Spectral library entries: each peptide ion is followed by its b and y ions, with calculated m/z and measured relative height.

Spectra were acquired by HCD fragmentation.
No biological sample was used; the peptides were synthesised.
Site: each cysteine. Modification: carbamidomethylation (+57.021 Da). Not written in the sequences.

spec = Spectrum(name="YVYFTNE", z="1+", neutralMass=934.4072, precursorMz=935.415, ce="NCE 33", mz=[262.1034, 263.1390, 363.1510, 426.2024, 510.2195, 573.2708, 674.3184], rel=[0.270, 1.000, 0.140, 0.360, 0.050, 0.040, 0.020], label=["y2+", "b2+", "y3+", "b3+", "y4+", "b4+", "b5+"])

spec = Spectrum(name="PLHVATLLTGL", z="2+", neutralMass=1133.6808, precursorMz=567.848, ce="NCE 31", mz=[132.1019, 189.1234, 211.1441, 290.1711, 348.2030, 366.7238, 423.2658, 447.2714, 473.7896, 502.3004, 518.3085, 619.3562, 732.4403, 845.5244, 946.5720, 1003.5935], rel=[0.450, 1.000, 0.120, 0.900, 0.200, 0.190, 0.070, 0.210, 0.190, 0.060, 0.300, 0.350, 0.980, 0.830, 0.220, 0.130], label=["y1+", "y2+", "b2+", "y3+", "b3+", "b7++", "b8++", "b4+", "b9++", "b10++", "b5+", "b6+", "b7+", "b8+", "b9+", "b10+"])

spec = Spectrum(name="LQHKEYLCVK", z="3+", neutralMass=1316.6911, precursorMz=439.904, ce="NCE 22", mz=[242.1499, 318.6768, 400.2085, 406.2119, 470.2520, 519.2960, 536.7659, 538.7815, 602.8108, 682.3593, 811.4019], rel=[0.130, 0.087, 0.043, 0.087, 0.087, 0.087, 0.043, 1.000, 0.174, 0.087, 0.043], label=["b2+", "b5++", "b6++", "y3+", "y7++", "y4+", "b8++", "y8++", "y9++", "y5+", "y6+"])

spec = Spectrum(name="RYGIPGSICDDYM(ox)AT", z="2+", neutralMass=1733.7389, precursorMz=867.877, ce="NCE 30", mz=[120.0655, 191.1026, 320.1717, 338.1380, 377.1932, 490.2773, 501.2014, 502.7527, 587.3300, 617.7797, 644.3515, 699.3113, 731.3835, 772.8290, 808.3476, 844.4676, 891.2859, 1004.4982, 1119.5251, 1234.5521, 1245.4762, 1397.6155, 1544.6509], rel=[0.020, 0.040, 0.020, 0.070, 0.050, 1.000, 0.020, 0.010, 0.020, 0.060, 0.030, 0.130, 0.070, 0.080, 0.040, 0.180, 0.010, 0.070, 0.070, 0.330, 0.150, 0.160, 0.030], label=["y1+", "y2+", "b2+", "y3+", "b3+", "b4+", "y4+", "b9++", "b5+", "b11++", "b6+", "b12++", "b7+", "b13++", "b14++", "b8+", "y7+", "b9+", "b10+", "b11+", "y11+", "b12+", "b13+"])